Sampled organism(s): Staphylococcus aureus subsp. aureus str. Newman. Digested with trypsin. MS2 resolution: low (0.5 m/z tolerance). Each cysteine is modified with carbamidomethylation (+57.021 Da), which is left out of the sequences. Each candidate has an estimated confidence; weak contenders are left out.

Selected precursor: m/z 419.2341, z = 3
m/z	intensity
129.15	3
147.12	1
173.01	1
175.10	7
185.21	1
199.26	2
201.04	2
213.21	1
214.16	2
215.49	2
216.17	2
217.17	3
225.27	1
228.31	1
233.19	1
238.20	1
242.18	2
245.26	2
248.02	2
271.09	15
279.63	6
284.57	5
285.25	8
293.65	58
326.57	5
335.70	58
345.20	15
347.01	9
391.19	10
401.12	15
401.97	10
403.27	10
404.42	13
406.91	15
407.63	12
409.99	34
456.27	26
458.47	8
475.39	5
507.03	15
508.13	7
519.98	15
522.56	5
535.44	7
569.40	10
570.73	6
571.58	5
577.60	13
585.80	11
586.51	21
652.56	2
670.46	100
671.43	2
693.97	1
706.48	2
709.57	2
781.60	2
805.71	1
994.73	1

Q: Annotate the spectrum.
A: y1-H2O 129.15, b5++ 293.65, y6++ 335.70, b3 or y3 345.20, b8++ or y8++ 456.27, y4 or b4 458.47, b5-NH3 569.40, b5 586.51, y6-H2O 652.56, y6 670.46, y6 isotope 671.43

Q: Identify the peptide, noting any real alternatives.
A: SKELQPDIPTK, 0.99

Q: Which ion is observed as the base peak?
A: Peak at m/z 670.46, assigned y6: the last 6 residues (PDIPTK), charge 1+.

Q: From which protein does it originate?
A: Lipoyl synthase (lipA, A6QFD6), residues 194 to 204.

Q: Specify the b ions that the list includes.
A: b5.